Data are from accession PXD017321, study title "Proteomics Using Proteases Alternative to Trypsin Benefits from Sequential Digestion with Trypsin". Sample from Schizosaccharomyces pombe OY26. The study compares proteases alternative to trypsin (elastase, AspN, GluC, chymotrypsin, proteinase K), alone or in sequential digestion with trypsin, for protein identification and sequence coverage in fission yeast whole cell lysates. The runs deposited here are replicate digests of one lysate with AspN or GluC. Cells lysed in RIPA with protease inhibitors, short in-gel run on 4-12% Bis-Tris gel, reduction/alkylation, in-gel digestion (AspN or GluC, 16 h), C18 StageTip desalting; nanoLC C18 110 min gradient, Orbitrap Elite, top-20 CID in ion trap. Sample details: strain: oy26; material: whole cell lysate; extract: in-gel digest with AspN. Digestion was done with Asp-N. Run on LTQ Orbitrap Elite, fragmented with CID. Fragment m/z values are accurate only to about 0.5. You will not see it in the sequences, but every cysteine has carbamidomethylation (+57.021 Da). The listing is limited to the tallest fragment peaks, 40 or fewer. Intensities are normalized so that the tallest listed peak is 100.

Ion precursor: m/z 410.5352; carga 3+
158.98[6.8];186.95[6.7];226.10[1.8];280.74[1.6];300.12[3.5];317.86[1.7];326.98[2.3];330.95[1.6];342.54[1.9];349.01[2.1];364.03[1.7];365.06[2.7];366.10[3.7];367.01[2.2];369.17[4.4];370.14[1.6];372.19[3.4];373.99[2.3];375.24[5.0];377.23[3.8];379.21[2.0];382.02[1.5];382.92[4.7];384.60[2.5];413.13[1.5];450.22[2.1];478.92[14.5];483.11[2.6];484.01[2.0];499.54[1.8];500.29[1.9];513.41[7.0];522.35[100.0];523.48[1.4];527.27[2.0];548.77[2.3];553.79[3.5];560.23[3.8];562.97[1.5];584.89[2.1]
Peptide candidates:
#1 DASGNPKFIGSH (prob. 99%)
Monoisotopic mass: 1228.5836 Da
Matched intensity: 62%
Species: Schizosaccharomyces pombe
Order not shown by the fragments: D1-A2, N5-K7, F8-I9, G10-H12
Assigned peaks: 300.12 y3+, 560.23 y5+, 450.22 y8++, 478.92 y9++, 522.35 y10++, 186.95 b2+, 158.98 a2+